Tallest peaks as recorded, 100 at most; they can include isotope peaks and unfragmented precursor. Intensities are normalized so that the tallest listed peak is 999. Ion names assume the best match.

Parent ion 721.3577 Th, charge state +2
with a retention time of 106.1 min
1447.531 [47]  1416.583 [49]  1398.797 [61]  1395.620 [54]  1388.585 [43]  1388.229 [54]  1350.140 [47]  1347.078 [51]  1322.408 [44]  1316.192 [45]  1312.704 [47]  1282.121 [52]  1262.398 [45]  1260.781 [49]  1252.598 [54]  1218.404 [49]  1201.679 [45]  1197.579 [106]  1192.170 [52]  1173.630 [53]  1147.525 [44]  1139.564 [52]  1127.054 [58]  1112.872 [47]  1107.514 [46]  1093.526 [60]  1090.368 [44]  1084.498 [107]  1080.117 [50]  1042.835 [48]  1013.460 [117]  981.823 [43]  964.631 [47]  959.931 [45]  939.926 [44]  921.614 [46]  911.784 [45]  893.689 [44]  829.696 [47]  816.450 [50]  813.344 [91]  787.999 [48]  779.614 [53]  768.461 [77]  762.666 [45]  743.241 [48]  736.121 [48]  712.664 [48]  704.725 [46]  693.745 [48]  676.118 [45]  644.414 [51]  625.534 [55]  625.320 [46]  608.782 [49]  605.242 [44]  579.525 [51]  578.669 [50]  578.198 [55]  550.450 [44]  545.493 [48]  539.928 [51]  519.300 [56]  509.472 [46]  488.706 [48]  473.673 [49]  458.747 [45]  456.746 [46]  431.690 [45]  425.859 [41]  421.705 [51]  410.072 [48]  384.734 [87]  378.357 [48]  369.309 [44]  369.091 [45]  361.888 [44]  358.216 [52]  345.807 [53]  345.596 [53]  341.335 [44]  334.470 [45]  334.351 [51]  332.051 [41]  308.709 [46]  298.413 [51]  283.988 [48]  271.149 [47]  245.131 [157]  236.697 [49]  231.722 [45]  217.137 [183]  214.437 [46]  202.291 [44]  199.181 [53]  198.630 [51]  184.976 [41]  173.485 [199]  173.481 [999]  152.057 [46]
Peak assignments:
* 813.344 = y6
* 1013.460 = y8
* 1084.498 = y9
* 1197.579 = y10
* 245.131 = b2
* 358.216 = b3
* 217.137 = a2
Interpretation: MLIASIMEEYNK
Estimated confidence: 0.90
Other possibilities: none in contention
Modified residues: none
Chemical formula: C63H104N14O20S2
Mass error: +1.1 ppm
Share of listed intensity explained: 13%
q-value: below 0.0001
Species: Chlamydomonas reinhardtii
Order not shown by the fragments: M1-L2, S5-I6, M7-K12

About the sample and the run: The sample analysed here came from Chlamydomonas reinhardtii. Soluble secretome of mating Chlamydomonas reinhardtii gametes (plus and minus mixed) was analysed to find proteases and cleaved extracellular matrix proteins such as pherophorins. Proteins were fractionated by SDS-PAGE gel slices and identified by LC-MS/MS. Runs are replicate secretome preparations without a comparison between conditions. Sample conditions: material: soluble secretome of mating gametes; extract: SDS-PAGE gel slice, tryptic digest. Proteolysis was carried out with trypsin. How were the spectra acquired? On Orbitrap Fusion, using HCD.